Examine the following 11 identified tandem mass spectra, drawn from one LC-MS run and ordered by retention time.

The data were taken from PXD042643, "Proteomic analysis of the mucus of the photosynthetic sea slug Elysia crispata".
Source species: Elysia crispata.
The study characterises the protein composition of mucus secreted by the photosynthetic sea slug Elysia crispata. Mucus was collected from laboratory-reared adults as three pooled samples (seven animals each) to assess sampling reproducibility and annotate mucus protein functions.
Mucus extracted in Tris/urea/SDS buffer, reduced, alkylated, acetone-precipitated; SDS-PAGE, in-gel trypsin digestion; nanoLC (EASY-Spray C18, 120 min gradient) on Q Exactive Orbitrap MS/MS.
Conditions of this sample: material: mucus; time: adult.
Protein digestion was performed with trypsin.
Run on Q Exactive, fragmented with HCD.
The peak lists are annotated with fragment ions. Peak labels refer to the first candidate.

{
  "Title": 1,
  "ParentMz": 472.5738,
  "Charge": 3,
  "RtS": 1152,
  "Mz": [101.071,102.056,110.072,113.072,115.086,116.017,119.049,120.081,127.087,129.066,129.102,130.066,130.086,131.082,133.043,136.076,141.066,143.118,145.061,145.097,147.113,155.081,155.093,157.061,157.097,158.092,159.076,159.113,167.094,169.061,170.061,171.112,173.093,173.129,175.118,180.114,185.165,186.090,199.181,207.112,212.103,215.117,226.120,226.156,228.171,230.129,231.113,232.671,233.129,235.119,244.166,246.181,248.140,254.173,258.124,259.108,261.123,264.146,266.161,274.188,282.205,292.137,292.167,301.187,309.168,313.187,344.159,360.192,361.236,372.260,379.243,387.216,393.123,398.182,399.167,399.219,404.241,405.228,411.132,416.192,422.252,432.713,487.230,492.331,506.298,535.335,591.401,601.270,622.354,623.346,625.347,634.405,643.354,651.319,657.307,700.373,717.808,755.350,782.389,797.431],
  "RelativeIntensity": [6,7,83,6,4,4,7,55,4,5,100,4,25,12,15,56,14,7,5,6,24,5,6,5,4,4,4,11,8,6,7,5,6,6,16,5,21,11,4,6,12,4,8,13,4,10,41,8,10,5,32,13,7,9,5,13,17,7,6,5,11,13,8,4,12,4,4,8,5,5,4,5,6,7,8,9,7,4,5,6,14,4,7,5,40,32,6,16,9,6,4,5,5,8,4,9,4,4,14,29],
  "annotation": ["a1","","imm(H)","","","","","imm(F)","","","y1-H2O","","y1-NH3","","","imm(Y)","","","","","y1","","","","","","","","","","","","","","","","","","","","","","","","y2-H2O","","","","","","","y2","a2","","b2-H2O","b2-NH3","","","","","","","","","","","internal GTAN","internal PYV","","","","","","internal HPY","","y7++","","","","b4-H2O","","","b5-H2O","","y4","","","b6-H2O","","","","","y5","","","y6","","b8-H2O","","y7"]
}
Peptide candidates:
1) QFGTANPGHPYVK [near certain]
Modified residues: none; Precursor error: +0.2 ppm; Matched intensity: 45%; Bond coverage: 6 of 12; Protein: Uncharacterized protein (RRG08_062073, A0AAE0ZI26); Residues: 473-485

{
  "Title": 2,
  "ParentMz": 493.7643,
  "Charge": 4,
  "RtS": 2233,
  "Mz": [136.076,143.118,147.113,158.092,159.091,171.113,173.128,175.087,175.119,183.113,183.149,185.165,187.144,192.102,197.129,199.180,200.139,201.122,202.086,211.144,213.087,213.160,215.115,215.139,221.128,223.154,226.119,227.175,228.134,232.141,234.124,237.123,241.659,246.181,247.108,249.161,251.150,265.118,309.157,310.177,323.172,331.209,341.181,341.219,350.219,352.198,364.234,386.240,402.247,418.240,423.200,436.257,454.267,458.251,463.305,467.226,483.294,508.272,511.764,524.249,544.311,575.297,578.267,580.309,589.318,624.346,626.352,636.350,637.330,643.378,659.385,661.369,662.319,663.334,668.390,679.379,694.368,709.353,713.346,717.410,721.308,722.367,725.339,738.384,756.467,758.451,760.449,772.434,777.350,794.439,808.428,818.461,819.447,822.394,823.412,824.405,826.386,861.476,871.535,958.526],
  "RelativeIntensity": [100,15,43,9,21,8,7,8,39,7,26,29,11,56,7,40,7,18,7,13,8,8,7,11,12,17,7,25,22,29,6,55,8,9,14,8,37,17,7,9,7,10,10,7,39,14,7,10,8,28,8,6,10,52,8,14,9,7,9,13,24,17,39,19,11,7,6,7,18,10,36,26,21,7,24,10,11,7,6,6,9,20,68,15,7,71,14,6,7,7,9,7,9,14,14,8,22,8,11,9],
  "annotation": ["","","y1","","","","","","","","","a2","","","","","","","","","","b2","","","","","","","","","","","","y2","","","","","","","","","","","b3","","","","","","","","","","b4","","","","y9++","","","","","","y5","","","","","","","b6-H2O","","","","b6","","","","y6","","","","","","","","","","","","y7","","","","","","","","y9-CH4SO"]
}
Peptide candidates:
1) VLHITDTGIGM[Oxidation]TKDDLVK [very likely]
Modified residues: oxidation on M11; Precursor error: -3.3 ppm; Matched intensity: 12%; Bond coverage: 10 of 17; Protein: Histidine kinase/HSP90-like ATPase domain-containing protein (RRG08_032017, A0AAE0XUH5); Residues: 142-159

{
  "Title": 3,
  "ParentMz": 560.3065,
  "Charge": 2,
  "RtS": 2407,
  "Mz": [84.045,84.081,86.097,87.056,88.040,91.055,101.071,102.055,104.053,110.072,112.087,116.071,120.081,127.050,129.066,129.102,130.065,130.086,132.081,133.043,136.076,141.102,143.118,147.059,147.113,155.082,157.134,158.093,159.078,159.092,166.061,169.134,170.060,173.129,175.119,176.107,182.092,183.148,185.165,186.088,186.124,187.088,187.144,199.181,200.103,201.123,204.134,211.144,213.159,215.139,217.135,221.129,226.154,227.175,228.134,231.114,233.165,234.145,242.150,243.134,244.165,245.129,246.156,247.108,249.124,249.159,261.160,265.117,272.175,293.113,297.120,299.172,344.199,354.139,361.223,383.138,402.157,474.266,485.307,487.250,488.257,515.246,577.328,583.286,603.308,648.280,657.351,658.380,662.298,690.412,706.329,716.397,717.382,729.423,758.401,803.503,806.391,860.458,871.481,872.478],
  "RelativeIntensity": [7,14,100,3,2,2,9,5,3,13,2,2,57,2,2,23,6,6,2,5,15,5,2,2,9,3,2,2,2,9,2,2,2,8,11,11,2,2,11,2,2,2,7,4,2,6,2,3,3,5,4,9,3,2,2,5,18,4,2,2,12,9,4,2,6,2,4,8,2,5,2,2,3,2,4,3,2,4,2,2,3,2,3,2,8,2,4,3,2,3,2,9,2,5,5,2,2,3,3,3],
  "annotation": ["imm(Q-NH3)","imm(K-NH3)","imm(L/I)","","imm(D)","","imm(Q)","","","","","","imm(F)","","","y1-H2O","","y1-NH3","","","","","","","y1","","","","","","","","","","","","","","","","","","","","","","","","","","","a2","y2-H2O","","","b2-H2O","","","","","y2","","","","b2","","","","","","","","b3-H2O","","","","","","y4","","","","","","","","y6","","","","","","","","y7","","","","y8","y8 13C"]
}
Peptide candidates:
1) FTLTGDQLPK [near certain]
Modified residues: none; Precursor error: +1.1 ppm; Matched intensity: 47%; Bond coverage: 6 of 9; Protein: proteasome endopeptidase complex (RRG08_025393, A0AAE1B5U7); Residues: 219-228

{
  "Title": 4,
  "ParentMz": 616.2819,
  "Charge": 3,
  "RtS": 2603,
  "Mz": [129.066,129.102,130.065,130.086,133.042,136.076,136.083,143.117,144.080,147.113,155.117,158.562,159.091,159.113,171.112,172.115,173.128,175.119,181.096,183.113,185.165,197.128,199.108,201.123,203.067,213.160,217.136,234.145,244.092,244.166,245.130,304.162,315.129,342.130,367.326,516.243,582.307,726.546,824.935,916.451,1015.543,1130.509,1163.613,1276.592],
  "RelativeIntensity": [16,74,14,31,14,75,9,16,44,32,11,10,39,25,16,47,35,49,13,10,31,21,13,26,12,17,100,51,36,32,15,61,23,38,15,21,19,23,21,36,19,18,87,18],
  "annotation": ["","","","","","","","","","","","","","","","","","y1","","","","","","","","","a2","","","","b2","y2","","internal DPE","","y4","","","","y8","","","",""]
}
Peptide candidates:
1) MLDPEDMVNSAKPDER [very likely]
Modified residues: none; Precursor error: +0.1 ppm; Matched intensity: 24%; Bond coverage: 5 of 15; Protein: F-actin cross-linking protein (RRG08_054360, A0AAE1B499); Residues: 273-288

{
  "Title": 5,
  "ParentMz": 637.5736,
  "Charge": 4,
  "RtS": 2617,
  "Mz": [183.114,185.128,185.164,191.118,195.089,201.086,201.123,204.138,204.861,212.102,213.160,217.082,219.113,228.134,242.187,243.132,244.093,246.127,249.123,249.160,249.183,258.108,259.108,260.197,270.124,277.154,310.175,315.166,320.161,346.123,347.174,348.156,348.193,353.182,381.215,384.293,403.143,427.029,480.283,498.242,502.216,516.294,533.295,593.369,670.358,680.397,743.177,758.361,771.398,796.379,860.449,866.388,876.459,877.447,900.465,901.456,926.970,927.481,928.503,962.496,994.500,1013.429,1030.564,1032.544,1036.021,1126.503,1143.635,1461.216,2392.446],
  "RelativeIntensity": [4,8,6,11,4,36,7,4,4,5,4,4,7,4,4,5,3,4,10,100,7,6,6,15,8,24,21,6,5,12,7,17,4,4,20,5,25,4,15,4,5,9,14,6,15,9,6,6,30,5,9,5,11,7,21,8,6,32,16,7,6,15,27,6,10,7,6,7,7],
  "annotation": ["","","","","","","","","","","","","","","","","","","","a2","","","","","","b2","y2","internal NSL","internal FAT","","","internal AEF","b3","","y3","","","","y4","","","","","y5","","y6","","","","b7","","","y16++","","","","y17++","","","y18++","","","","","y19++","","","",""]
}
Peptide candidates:
1) YLAEFATGTDRKEAAENSLVAYK [near certain]
Modified residues: none; Precursor error: +0.0 ppm; Matched intensity: 35%; Bond coverage: 11 of 22; Protein: 14-3-3 protein epsilon (RRG08_027226, A0AAE1DMM1); Residues: 131-153

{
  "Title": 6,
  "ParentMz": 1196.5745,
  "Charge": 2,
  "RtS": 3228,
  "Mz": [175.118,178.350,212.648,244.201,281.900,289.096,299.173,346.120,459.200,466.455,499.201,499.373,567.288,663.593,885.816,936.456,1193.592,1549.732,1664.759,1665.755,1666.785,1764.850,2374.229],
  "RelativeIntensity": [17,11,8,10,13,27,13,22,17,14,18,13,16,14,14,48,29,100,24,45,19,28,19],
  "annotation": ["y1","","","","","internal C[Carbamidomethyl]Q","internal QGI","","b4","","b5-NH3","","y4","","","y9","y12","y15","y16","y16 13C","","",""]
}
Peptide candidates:
1) GIC[Carbamidomethyl]QGIVDPVC[Carbamidomethyl]GSIGPGSAQTYR [very likely]
Modified residues: carbamidomethylation on C3 and carbamidomethylation on C11; Precursor error: +1.4 ppm; Matched intensity: 65%; Bond coverage: 7 of 22; Protein: Uncharacterized protein (RRG08_042754, A0AAE1CKR5); Residues: 4337-4359

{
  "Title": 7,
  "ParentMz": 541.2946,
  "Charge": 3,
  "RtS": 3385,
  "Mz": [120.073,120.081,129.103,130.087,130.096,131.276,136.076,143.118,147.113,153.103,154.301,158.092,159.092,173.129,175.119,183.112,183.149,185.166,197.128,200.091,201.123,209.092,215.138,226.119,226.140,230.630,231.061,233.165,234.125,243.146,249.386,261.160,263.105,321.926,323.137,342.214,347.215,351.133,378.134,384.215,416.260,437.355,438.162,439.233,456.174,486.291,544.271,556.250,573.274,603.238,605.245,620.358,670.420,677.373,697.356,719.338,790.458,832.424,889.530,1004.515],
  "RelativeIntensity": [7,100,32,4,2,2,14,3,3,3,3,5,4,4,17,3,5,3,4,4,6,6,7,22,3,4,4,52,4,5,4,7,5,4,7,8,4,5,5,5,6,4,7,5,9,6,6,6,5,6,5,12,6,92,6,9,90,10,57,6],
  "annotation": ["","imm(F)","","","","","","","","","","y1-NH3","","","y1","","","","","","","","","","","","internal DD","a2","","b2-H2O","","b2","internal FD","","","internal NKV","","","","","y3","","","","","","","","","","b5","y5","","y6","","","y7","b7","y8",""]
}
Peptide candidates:
1) LFDDNKVIGGFQLR [near certain]
Modified residues: none; Precursor error: -0.3 ppm; Matched intensity: 64%; Bond coverage: 8 of 13; Protein: Enoyl reductase (ER) domain-containing protein (RRG08_058311, A0AAE0YVF3); Residues: 312-325

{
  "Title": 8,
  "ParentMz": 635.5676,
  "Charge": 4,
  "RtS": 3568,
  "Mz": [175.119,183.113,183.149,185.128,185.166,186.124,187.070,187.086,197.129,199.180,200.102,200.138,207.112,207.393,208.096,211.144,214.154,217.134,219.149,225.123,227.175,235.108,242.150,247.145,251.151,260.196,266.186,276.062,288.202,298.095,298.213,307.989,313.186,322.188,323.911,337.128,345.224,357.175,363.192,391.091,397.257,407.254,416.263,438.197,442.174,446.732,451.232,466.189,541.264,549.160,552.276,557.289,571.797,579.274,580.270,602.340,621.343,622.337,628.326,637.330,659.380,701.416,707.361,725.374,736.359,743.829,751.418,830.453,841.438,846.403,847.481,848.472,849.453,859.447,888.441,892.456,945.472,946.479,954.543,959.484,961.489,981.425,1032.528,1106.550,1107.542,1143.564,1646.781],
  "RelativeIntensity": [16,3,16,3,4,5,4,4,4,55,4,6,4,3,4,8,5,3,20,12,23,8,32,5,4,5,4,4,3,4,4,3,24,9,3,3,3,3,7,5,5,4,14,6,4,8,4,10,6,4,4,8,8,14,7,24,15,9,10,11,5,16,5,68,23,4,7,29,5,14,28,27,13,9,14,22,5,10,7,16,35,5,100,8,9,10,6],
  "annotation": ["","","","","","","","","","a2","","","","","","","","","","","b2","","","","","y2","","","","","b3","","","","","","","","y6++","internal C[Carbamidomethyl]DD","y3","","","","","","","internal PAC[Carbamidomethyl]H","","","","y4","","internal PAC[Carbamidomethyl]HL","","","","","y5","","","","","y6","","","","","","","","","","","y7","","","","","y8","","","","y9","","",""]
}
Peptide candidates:
1) LIASC[Carbamidomethyl]DDFGKVNLFAYPAC[Carbamidomethyl]HLK [very likely]
Modified residues: carbamidomethylation on C5 and carbamidomethylation on C19; Precursor error: +0.5 ppm; Matched intensity: 25%; Bond coverage: 10 of 21; Protein: Echinoderm microtubule-associated protein-like 2 (RRG08_000586, A0AAE1CUH1); Residues: 620-641

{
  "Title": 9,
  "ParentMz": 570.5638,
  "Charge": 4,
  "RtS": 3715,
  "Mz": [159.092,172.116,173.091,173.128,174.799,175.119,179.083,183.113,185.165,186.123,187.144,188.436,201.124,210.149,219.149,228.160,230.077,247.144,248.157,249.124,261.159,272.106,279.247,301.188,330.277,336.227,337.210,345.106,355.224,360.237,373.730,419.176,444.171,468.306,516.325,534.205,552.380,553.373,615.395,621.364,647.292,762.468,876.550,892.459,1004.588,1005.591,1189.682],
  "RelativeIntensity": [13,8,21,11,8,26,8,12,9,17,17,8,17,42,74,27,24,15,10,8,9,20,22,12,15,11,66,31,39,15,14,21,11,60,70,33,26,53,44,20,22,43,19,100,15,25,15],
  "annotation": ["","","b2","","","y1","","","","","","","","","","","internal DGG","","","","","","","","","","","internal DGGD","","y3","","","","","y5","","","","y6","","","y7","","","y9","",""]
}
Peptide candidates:
1) ATLDGGDVLFTGKEIFVGVGKR [very likely]
Modified residues: none; Precursor error: -2.6 ppm; Matched intensity: 24%; Bond coverage: 7 of 21; Protein: Dimethylargininase (RRG08_014953, A0AAE0YBX1); Residues: 24-45

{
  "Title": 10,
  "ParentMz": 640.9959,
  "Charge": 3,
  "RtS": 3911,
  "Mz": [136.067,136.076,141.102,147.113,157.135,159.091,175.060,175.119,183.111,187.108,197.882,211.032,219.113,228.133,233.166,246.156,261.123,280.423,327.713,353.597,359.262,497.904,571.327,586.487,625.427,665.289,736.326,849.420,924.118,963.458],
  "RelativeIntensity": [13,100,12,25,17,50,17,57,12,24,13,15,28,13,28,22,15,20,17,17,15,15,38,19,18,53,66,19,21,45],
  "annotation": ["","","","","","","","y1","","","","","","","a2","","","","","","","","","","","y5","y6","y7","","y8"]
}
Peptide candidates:
1) LFQGNVLSVNLAC[Carbamidomethyl]C[Carbamidomethyl]GIR [very likely]
Modified residues: carbamidomethylation on C13 and carbamidomethylation on C14; Precursor error: -2.7 ppm; Matched intensity: 32%; Bond coverage: 5 of 16; Protein: Uncharacterized protein (RRG08_013977, A0AAE1DAE7); Residues: 307-323

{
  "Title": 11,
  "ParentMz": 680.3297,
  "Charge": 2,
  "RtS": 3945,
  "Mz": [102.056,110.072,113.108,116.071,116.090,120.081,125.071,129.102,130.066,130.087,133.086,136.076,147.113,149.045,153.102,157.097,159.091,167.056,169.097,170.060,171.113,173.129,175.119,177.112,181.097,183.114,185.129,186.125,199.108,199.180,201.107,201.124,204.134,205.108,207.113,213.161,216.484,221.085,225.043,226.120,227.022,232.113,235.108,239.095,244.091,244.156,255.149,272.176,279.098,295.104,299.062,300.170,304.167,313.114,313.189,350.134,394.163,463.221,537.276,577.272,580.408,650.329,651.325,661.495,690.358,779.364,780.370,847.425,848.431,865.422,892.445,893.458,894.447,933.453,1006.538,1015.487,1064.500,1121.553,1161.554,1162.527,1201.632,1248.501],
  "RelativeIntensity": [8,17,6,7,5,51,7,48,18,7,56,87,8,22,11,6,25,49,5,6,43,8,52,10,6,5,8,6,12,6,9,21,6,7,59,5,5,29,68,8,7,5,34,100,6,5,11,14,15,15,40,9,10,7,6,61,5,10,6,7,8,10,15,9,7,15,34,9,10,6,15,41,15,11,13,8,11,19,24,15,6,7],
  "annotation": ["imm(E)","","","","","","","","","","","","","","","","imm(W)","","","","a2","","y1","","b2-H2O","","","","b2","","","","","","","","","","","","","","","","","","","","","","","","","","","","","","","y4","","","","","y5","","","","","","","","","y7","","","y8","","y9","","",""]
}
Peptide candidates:
1) TPPMGWLSWER [very likely]
Modified residues: none; Precursor error: +0.5 ppm; Matched intensity: 14%; Bond coverage: 6 of 10; Protein: Alpha-galactosidase (RRG08_010046, A0AAE1EBF7); Residues: 55-65